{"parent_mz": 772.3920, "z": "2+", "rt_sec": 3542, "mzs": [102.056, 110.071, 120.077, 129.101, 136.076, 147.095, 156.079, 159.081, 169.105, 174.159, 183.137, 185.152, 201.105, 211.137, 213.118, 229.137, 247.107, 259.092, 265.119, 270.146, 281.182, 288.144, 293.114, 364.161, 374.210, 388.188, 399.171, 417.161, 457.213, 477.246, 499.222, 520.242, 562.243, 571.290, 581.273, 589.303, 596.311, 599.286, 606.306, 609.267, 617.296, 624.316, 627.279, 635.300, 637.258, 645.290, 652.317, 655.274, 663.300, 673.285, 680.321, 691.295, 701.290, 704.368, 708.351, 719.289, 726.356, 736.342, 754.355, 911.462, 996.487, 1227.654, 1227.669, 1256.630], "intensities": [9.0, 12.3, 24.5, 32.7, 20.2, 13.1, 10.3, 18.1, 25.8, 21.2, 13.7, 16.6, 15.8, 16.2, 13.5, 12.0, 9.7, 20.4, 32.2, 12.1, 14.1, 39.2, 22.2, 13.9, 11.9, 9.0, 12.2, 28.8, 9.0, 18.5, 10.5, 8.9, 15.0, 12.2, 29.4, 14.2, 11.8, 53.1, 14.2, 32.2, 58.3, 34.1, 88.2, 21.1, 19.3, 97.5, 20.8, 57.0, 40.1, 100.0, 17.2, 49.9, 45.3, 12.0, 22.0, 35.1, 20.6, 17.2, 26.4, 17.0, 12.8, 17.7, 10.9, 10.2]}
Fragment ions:
mz,ion
102.06,a1
110.07,imm. H
136.08,imm. Y
265.12,a2
270.15,y3-H2O
293.11,b2
388.19,b3-H2O
520.24,b4
911.46,y8
996.49,b8
1256.63,b10
Hits:
- EYLNLPEHIFPAT [0.60]

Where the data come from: Proteins were digested with trypsin.